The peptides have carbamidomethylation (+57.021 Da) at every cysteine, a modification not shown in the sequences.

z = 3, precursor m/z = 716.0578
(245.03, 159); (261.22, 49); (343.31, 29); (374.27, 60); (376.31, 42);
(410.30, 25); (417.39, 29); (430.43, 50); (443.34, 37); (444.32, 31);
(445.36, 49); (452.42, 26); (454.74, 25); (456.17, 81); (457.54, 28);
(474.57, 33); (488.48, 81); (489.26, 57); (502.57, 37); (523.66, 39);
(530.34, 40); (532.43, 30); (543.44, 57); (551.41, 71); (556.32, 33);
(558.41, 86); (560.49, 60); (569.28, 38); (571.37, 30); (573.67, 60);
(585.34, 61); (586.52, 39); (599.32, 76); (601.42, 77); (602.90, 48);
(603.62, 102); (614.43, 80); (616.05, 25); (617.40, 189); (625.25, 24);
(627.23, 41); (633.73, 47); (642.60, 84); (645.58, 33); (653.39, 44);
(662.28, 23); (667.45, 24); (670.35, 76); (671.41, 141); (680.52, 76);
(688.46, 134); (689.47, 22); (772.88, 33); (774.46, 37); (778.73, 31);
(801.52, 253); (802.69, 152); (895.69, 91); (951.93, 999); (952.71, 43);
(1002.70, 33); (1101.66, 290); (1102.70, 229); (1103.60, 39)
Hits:
  [+42.0106]-SDLRFLDLVKPFAPFLPE	fairly confident
PTMs: acetylation on the N-terminus; Formula: C104H156N22O27; From protein: Protein transport protein sec61 subunit alpha (sec61, P79088); Residues whose order the peaks leave open: S1-L6, D7-V9, K10-A13, P14-E18
Ions assigned: 245.03 y(2) or b(2), 551.41 b(9)^2, 772.88 b(13)^2, 774.46 b(6), 951.93 y(16)^2 or b(16)^2, 1101.66 b(9), 1102.70 b(9) iso1

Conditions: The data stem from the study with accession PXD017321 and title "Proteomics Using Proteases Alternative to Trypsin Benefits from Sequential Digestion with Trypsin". The sample under study is from Schizosaccharomyces pombe OY26. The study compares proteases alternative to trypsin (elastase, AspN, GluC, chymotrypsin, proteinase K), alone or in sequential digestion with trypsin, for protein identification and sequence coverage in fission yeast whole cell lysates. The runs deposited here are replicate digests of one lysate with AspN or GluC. The sample: strain: oy26; material: whole cell lysate; extract: in-gel digest with GluC. The peptides result from digestion with Glu-C. Which instrument and fragmentation? LTQ Orbitrap Elite and CID. Low-resolution MS/MS; allow 0.5 m/z on fragment masses.